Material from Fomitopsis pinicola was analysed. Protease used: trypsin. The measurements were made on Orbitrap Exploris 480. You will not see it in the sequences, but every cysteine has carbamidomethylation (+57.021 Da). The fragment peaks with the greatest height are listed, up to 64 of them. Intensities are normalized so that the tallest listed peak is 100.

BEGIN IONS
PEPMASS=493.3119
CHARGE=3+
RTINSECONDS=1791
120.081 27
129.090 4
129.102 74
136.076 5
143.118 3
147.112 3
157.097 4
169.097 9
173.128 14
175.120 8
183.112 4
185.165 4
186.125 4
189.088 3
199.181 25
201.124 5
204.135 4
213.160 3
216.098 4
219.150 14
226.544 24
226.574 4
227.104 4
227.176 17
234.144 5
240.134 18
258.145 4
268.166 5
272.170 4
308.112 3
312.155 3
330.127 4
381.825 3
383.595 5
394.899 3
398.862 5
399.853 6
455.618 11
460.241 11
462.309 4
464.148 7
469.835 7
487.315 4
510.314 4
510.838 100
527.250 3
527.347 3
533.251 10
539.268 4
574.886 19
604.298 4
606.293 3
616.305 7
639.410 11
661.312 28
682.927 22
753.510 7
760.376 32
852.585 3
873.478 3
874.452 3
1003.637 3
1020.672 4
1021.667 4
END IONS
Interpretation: LSEKPAVLIVRPR
Posterior probability: 0.99
Theoretical neutral mass: 1476.9140 Da
Precursor mass error: -0.1 ppm
Explained intensity: 37%
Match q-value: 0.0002
Annotated peaks: 510.84 -> y9 2+; 682.93 -> y12 2+; 574.89 -> y10 2+; 173.13 -> a2; 639.41 -> y11 2+; 455.62 -> y12 3+; 175.12 -> y1; 753.51 -> y6; 201.12 -> b2; 268.17 -> internal PAV; 383.60 -> y10 3+; 462.31 -> y8 2+; 1021.67 -> y9 iso1; 183.11 -> b2-H2O; 272.17 -> y2; 510.31 -> y4-NH3; 1020.67 -> y9; 487.32 -> prec-H2O 3+; 527.35 -> y4; 312.16 -> b3-H2O; 852.59 -> y7; 1003.64 -> y9-NH3